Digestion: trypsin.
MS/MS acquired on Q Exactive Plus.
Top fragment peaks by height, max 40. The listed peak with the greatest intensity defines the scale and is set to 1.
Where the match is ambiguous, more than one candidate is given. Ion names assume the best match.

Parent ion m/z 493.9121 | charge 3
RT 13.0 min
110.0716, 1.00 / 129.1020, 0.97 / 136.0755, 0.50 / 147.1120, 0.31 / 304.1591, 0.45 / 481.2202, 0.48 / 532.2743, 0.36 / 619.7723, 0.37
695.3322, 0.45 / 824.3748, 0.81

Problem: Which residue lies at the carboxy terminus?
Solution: Arginine, R.

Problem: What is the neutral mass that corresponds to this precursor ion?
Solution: First m/z − 1.00728, then × 3: 1478.714 Da.

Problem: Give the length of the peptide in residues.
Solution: Length: 12 residues.

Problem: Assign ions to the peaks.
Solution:
110.0716 → immonium H
136.0755 → immonium Y
304.1591 → y2
481.2202 → y7^2
532.2743 → y4
619.7723 → y10^2
695.3322 → y5
824.3748 → y6

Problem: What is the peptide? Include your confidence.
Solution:
1. KLYGGHEYVEER (confidence 99%)

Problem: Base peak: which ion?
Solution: The m/z 110.0716 peak is immonium H, meaning the immonium ion of histidine.